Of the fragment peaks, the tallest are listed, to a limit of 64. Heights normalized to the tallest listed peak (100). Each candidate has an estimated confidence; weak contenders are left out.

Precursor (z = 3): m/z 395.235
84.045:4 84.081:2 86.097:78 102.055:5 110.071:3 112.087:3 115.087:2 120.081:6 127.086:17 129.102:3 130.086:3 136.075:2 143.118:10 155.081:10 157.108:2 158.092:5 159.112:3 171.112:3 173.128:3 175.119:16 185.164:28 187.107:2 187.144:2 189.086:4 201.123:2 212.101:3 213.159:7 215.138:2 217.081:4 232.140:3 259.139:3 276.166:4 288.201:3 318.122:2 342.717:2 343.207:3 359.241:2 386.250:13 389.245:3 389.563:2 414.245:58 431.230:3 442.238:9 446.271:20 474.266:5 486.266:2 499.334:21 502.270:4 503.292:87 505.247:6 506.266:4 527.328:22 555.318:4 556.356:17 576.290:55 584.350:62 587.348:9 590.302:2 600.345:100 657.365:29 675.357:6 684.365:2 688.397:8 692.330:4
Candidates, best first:
* RVSALGPGGLTR 99%
Mods: none
Chemical formula: C50H90N18O15
Calculated mass: 1182.6833 Da
Matched intensity: 74%
Backbone bonds with an ion: 9 of 11
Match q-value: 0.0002
Neutral mass: 1182.683 Da
Order taken from the database: R1-S3
Matched peaks:
y6 600.345
y5 503.292
Imm-L/I 86.097
b6 584.350
b4 414.245
y7 657.365
b5 527.328
a5 499.334
y4 446.271
a6 556.356
internal GP-CO 127.086
y1 175.119
a4 386.250
internal GP 155.081
internal LG-CO 143.118
b2-NH3++ 120.081
y1-NH3 158.092
y2 276.166
y2-NH3 259.139
y3 389.245
internal VS-CO 159.112
b3 343.207
Imm-R-NH3 112.087
internal LG 171.112
internal GPG 212.101
internal LT-CO 187.144
internal LT 215.138
y5-NH3 486.266
y1-H2O 157.108
internal VS 187.107

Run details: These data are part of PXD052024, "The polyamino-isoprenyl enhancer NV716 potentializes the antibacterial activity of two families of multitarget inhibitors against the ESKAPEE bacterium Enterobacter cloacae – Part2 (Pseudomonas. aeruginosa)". Taxon: Pseudomonas aeruginosa BWHPSA046. Recorded for this sample: strain: PAO1; material: total cell lysate; extract: streptavidin enrichment of desthiobiotin-clicked proteins. Protein digestion was performed with trypsin. What were the spectra measured on? Q Exactive Plus. Multiply charged fragments may be listed at their singly charged m/z, since the data were charge-deconvoluted.